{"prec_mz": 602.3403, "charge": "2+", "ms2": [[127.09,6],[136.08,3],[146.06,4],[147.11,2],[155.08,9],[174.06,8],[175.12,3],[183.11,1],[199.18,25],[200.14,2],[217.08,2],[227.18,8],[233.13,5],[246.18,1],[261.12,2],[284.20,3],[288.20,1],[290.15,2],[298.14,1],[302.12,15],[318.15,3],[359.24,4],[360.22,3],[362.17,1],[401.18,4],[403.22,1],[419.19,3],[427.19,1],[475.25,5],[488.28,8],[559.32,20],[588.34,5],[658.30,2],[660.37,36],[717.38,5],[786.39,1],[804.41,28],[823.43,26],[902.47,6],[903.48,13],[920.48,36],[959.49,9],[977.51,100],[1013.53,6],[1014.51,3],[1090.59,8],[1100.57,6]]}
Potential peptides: {"LLGPYTAEALR": "99%"}
PTMs: none
Molecular formula: C55H90N14O16
Calculated monoisotopic mass: 1202.6659 Da
Error: +0.1 ppm
Measured neutral mass: 1202.666 Da
Marked peaks: y(9) at 977.51, y(8) at 920.48, y(6) at 660.37, y(7) at 823.43, a(2) at 199.18, y(5) at 559.32, y(9)-18 at 959.49, GP internal at 155.08, b(2) at 227.18, y(4) at 488.28, y(10) at 1090.59, y(8)-18 at 902.47, GP-28 internal at 127.09, PY-28 internal at 233.13, y(3) at 359.24, GPY internal at 318.15, y(1) at 175.12, immonium Y at 136.08, b(3) at 284.20, GPYT internal at 419.19, PY internal at 261.12, PYT internal at 362.17, y(2) at 288.20

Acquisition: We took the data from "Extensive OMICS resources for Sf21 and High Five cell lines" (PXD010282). Species in the dataset: Spodoptera frugiperda and Trichoplusia ni. Conditions of this sample: strain: High Five; material: cells; extract: tryptic peptides, high pH reversed-phase prefractionated; method: MaxQuant Andromeda peak list, HCD FTMS. Protease used: trypsin. Multiply charged fragments may be listed at their singly charged m/z, since the data were charge-deconvoluted.